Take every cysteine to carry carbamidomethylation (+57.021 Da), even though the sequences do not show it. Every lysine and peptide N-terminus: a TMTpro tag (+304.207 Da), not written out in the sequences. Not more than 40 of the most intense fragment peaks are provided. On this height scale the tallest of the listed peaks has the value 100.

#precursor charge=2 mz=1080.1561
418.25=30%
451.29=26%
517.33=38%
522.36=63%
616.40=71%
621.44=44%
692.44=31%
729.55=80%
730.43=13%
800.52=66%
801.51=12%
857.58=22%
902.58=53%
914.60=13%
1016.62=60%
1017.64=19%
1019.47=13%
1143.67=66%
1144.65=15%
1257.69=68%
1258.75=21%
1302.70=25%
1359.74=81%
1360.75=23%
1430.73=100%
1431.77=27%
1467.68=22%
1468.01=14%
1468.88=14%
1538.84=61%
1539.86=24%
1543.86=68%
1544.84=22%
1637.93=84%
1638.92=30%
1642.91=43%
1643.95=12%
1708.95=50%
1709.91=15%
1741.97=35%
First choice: LVVIAGGNDNPLAVAK
ID confidence: 99%
PTMs: only the fixed ones
Elemental formula: C85[13C]14H169N21[15N]4O27
Matched intensity: 97%
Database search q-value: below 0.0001
Protein: Regulator of polyketide synthase expression (KY5_2464, A0A291Q7A4)
Position in protein: 244-259
Taxon: Streptomyces formicae
Neutral mass: 2158.298 Da
Order not shown by the fragments: N8-D9, P11-L12
Fragment annotation:
mz,ion
418.25,b1
451.29,y1
517.33,b2
522.36,y2
616.40,b3
621.44,y3
692.44,y4
729.55,b4
730.43,b4 M+1
800.52,b5
801.51,b5 M+1
857.58,b6
902.58,y6
914.60,b7
1016.62,y7
1017.64,y7 M+1
1143.67,b9
1144.65,b9 M+1
1257.69,b10
1258.75,b10 M+1
1302.70,y10
1359.74,y11
1360.75,y11 M+1
1430.73,y12
1431.77,y12 M+1
1467.68,b12
1538.84,b13
1539.86,b13 M+1
1543.86,y13
1544.84,y13 M+1
1637.93,b14
1638.92,b14 M+1
1642.91,y14
1643.95,y14 M+1
1708.95,b15
1709.91,b15 M+1
1741.97,y15

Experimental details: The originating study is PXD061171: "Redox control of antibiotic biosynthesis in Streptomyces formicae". Species: Streptomyces formicae. Proteolysis: trypsin. Mass spectrometer: Orbitrap Eclipse. Fragmentation method: CID. MS2 resolution: low (0.5 m/z tolerance).